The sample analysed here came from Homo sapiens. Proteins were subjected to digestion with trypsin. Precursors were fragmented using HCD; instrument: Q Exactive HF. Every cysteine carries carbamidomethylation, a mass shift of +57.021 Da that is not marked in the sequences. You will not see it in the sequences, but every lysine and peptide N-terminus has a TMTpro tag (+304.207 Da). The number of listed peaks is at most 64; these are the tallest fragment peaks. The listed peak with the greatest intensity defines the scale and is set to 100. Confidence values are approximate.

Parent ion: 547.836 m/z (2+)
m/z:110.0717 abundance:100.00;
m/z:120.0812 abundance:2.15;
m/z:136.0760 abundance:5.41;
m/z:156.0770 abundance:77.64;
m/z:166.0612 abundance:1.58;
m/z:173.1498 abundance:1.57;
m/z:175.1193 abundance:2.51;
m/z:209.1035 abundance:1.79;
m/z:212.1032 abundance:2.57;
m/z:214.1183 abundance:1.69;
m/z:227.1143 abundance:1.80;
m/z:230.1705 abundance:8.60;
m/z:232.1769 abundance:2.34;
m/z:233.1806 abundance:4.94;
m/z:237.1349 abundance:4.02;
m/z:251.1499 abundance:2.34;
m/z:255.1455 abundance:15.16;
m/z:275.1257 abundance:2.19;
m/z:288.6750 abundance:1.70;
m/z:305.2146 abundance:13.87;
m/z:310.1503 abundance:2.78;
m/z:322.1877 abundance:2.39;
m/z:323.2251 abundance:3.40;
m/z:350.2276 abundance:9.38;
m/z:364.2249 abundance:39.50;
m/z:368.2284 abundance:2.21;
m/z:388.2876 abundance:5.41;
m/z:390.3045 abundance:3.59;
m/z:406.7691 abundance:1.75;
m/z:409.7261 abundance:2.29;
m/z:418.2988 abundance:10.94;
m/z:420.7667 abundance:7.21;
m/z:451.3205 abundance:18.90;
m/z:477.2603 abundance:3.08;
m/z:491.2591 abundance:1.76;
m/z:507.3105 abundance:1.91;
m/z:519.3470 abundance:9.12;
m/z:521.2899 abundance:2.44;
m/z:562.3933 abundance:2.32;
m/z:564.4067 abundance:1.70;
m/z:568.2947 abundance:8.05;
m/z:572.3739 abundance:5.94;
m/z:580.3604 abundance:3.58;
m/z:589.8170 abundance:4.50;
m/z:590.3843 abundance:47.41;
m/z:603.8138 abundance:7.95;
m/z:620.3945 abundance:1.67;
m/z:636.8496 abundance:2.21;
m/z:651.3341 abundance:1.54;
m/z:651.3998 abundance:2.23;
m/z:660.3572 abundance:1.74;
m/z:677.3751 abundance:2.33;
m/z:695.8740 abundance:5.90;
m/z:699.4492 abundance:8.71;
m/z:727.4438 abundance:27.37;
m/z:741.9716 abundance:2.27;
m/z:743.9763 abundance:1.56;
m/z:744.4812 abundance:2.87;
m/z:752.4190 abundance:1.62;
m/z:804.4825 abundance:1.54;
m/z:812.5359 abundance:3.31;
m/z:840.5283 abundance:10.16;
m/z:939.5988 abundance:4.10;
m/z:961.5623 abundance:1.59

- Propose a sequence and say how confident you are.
  ITAHLVH
Probability: 98%

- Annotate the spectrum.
  156.0770 y1 +H | 255.1455 y2 +V | 368.2284 y3 +L | 677.3751 y6 +TAH | 418.2988 b1 +I | 519.3470 b2 +T | 590.3843 b3 +A | 727.4438 b4 +H | 364.2249 b4^2+ | 840.5283 b5 +L | 420.7667 b5^2+ | 939.5988 b6 +V | 237.1349 y2-18 | 572.3739 b3-18 | 390.3045 a1 | 562.3933 a3 | 699.4492 a4 | 812.5359 a5 | 209.1035 internal AH | 251.1499 internal HL | 310.1503 internal TAH | 322.1877 internal AHL | 110.0717 Imm-H | 305.2146 intact tag

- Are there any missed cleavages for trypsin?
  No missed sites.

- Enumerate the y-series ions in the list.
  y1, y2, y3 and y6.

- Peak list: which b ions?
  b1, b2, b3, b4, b5 and b6.